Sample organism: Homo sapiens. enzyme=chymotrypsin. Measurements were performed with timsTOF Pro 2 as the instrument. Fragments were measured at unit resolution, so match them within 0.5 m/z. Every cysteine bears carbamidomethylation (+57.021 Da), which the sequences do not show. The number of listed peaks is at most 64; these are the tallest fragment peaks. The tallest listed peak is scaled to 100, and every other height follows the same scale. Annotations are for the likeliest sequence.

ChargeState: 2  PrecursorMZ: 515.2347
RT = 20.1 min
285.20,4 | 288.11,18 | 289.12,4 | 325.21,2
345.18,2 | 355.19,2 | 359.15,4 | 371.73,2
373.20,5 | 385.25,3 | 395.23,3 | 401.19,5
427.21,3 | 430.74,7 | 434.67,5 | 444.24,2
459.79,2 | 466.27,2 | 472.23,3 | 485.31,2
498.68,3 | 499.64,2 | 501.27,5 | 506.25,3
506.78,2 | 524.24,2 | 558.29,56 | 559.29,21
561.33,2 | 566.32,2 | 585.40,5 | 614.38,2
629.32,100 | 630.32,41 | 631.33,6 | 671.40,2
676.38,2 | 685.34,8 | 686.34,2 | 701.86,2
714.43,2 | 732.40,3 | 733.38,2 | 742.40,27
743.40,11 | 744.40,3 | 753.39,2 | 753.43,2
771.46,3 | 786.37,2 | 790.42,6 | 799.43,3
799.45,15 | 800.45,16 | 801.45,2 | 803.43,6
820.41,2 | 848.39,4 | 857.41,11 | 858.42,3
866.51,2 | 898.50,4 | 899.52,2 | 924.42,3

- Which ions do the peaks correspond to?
  y2 +YY = 345.18; y3 +R = 501.27; y4 +G = 558.29; y5 +A = 629.32; y6 +L = 742.40; y7 +D = 857.41; b3 +DGD = 288.11; b4 +L = 401.19; b5 +A = 472.23; b7 +GR = 685.34; b8 +Y = 848.39; a4 = 373.20; a5 = 444.24; y4+i = 559.29; y5+i = 630.32; b7+i = 686.34; y6+i = 743.40; y7+i = 858.42

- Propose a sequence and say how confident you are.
  DGDLAGRYY
Probability correct: 0.99

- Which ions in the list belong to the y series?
  y2, y3, y4, y5, y6 and y7.

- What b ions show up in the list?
  b3, b4, b5, b7 and b8.

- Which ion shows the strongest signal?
  The signal at m/z 629.32 corresponds to y5, namely the last 5 residues (AGRYY), charge 1+.

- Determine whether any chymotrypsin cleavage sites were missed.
  n = 2; after L4 and Y8.